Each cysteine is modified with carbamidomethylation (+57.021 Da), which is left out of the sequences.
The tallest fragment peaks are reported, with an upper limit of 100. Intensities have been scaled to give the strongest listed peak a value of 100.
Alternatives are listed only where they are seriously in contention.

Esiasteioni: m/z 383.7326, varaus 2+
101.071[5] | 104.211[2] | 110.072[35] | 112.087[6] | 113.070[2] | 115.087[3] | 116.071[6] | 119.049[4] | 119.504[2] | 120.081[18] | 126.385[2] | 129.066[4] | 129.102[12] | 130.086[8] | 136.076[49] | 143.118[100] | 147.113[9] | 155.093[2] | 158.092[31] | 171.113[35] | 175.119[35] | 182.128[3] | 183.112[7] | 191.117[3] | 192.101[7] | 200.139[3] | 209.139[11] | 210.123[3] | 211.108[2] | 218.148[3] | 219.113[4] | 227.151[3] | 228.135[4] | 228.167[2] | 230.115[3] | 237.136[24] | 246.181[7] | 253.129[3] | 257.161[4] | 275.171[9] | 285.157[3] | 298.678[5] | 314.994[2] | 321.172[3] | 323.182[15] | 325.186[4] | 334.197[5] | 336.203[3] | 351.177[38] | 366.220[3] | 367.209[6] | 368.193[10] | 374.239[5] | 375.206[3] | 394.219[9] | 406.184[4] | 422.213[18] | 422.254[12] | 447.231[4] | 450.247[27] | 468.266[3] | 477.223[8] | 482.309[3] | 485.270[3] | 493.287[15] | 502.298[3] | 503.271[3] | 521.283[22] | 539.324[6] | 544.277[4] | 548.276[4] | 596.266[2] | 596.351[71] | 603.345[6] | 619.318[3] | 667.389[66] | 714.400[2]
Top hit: VAGGVHVK
Confidence: high, 99%
Could also be: none found
Modified residues: none; Chemical formula: C34H59N11O9; Precursor mass error: +1.2 ppm; Intensity explained: 57%; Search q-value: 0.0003; Organism: Chlamydomonas reinhardtii; Order taken from the database: V5-H6
Matched peaks: int(AG-28) (101.071) | immonium H (110.072) | int(AG) (129.066) | y1-18 (129.102) | y1-17 (130.086) | a2 (143.118) | y1 (147.113) | b2 (171.113) | a3 (200.139) | int(VH-28) (209.139) | b3-18 (210.123) | b3 (228.135) | int(VH) (237.136) | y2 (246.181) | a4 (257.161) | b4 (285.157) | y6(2+) (298.678) | y7(2+) (334.197) | int(VHV) (336.203) | int(GGVH) (351.177) | y4 (482.309) | a6 (493.287) | b6-18 (503.271) | b6 (521.283) | y6 (596.351) | y7 (667.389)

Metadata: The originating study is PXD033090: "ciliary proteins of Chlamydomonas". Organism of origin: Chlamydomonas reinhardtii. Experimental condition: strain: 21gr (CC-1690, mt+); genotype: wild type; material: cilia. The proteins were cleaved with trypsin. Instrument: Q Exactive HF, HCD.